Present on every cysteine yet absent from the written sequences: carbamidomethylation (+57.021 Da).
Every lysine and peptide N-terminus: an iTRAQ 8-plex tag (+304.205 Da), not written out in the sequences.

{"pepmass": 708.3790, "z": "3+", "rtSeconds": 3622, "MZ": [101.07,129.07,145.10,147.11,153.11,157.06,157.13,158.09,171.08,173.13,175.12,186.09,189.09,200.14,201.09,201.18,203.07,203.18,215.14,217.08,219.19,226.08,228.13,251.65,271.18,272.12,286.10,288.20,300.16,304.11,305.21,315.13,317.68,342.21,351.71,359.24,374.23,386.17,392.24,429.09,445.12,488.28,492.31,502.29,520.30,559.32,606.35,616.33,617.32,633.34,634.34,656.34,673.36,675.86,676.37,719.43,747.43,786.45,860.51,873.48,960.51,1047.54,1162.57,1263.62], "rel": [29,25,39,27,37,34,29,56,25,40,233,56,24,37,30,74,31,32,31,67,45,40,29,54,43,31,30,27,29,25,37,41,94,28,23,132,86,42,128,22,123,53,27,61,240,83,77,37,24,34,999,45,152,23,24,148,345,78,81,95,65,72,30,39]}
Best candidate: SQNIITDSSSLNAEAIR (confidence 0.99)
Mods: only the fixed ones
Molecular formula: C81[13C]7H151N26[15N]O33
Mass error: -1.0 ppm
Source protein: Spectrin beta chain (Sptbn1, A6JQC5)
Residues: 1548-1564
Measured neutral mass: 2122.115 Da
Stretches of unproven order: none
Fragment matches: 175.12 -> y1+, 288.20 -> y2+, 359.24 -> y3+, 488.28 -> y4+, 559.32 -> y5+, 673.36 -> y6+, 786.45 -> y7+, 873.48 -> y8+, 960.51 -> y9+, 1047.54 -> y10+, 1162.57 -> y11+, 1263.62 -> y12+, 392.24 -> b1+, 520.30 -> b2+, 634.34 -> b3+, 747.43 -> b4+, 860.51 -> b5+, 158.09 -> y1-NH3+, 271.18 -> y2-NH3+, 342.21 -> y3-NH3+, 656.34 -> y6-NH3+, 502.29 -> b2-H2O+, 616.33 -> b3-H2O+, 617.32 -> b3-NH3+, 492.31 -> a2+, 606.35 -> a3+, 719.43 -> a4+, 186.09 -> internal NA, 189.09 -> internal TD-CO, 200.14 -> internal NI-CO, 201.09 -> internal AE, 203.07 -> internal DS, 215.14 -> internal IT, 217.08 -> internal TD, 228.13 -> internal NI, 272.12 -> internal AEA, 286.10 -> internal TDS-H2O, 304.11 -> internal TDS, 315.13 -> internal NAE, 386.17 -> internal NAEA, 101.07 -> immonium Q, 305.21 -> cleaved tag

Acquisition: The sample originates from Rattus rattus. Conditions of this sample: material: INS-1E insulinoma cells; strain: INS-1E. The peptides result from digestion with trypsin. MS2 spectra: HCD, acquired on LTQ Orbitrap Velos.